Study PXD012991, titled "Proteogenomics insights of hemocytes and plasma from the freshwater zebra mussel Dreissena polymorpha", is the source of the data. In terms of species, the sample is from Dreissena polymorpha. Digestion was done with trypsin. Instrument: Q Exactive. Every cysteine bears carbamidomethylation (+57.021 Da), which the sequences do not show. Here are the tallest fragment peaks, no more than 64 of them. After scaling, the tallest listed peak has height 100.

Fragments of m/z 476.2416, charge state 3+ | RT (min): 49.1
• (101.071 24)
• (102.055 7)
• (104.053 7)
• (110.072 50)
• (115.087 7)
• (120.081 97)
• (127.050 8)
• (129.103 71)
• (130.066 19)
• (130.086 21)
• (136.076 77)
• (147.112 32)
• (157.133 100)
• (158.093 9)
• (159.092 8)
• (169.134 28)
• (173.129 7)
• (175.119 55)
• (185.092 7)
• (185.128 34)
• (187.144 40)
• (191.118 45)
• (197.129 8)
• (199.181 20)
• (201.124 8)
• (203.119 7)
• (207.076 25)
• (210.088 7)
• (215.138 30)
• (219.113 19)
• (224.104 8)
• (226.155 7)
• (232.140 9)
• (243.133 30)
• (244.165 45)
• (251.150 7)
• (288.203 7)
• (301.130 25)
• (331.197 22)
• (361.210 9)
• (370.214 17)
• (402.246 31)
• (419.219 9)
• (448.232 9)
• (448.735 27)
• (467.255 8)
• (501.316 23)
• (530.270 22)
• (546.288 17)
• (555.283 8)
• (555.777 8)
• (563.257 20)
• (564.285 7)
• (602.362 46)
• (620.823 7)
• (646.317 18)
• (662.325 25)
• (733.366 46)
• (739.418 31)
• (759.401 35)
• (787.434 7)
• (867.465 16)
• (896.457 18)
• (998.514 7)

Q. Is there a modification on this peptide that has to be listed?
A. Modifications to report: none.

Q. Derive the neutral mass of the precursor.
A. Computed: 1425.703 Da. Method: (m/z − 1.00728) × 3.

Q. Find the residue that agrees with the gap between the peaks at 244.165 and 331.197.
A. Gap of 87.032 observed, consistent with residue mass 87.032 for serine (S).

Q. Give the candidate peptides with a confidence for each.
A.
1. NGPVYHIEWSPK, probability 0.99

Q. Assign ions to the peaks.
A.
- imm(E), 102.055
- imm(H), 110.072
- y1-H2O, 129.103
- y1-NH3, 130.086
- imm(Y), 136.076
- y1, 147.112
- imm(W), 159.092
- y2-H2O, 226.155
- y2, 244.165
- y3, 331.197
- y10^3+, 419.219
- y7^2+, 448.735
- y8^2+, 530.270
- y5, 646.317
- y6, 759.401
- y7, 896.457